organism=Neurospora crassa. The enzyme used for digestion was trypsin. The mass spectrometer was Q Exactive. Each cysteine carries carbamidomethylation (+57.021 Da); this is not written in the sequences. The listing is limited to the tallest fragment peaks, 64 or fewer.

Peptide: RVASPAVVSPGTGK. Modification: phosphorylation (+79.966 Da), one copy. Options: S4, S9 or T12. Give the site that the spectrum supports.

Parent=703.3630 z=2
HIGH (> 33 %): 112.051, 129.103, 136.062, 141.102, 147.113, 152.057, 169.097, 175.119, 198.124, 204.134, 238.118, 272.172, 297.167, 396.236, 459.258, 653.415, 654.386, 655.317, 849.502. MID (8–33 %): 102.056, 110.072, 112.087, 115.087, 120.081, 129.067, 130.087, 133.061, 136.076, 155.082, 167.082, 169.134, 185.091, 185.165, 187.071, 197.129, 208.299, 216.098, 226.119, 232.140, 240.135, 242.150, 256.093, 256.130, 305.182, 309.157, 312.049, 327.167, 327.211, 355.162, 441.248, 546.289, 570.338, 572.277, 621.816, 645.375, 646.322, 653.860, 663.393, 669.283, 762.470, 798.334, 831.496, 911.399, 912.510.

The ions y6 at 546.289 and y10 at 912.510 fit S4 and not S9. For y3 at 305.182, y5 at 459.258 and y6 at 546.289, S4 gives a match and placement on T12 gives none. The site of modification is S4; the peptide is RVAS[Phospho]PAVVSPGTGK.

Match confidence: 99%
Labelled peaks:
| m/z | ion |
|---|---|
| 112.087 | imm R-NH3 |
| 129.103 | y1-H2O |
| 130.087 | y1-NH3 |
| 147.113 | y1 |
| 204.134 | y2 |
| 216.098 | internal GTG |
| 238.118 | internal PGT-H2O |
| 256.130 | internal PGT |
| 305.182 | y3 |
| 327.211 | b3 |
| 396.236 | b4-H3PO4 |
| 441.248 | y5-H2O |
| 459.258 | y5 |
| 546.289 | y6 |
| 663.393 | b7-H3PO4 |
| 762.470 | b8-H3PO4 |
| 849.502 | b9-H3PO4 |
| 912.510 | y10 |